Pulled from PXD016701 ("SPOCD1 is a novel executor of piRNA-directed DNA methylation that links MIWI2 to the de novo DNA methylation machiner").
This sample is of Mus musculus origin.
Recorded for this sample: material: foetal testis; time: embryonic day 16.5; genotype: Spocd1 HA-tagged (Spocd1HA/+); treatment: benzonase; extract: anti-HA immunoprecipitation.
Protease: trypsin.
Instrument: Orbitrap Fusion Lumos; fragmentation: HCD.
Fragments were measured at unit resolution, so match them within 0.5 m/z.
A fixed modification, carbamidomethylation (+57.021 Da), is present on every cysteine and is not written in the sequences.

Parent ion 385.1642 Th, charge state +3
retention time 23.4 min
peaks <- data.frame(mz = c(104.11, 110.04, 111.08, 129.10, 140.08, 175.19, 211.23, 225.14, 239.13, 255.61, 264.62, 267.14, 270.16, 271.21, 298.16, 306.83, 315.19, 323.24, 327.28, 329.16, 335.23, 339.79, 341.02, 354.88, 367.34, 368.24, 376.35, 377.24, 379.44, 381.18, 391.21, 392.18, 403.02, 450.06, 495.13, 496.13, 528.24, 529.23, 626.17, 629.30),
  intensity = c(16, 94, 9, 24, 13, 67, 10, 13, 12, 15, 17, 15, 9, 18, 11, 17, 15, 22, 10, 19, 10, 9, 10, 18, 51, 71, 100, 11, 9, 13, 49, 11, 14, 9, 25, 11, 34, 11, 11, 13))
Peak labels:
175.19: y1
391.21: y3
528.24: y4
264.62: y4^2
267.14: b2
381.18: b3
495.13: b4
626.17: b5
239.13: a2 or b4-H2O^2
379.44: prec-H2O^3
104.11: M immonium
110.04: H immonium
392.18: y3 isotope
496.13: b4 isotope
529.23: y4 isotope
Interpretation: HENNMHSER
Confidence: 99%
Not ruled out: none found
Chemical formula: C44H68N18O17S
Precursor error: -2.0 ppm
Explained intensity: 43%
From protein: Zinc finger and BTB domain-containing protein 14 (Zbtb14, Q08376)
Position in protein: 407-415
Organism: Mus musculus
Order taken from the database: H1-E2, S7-E8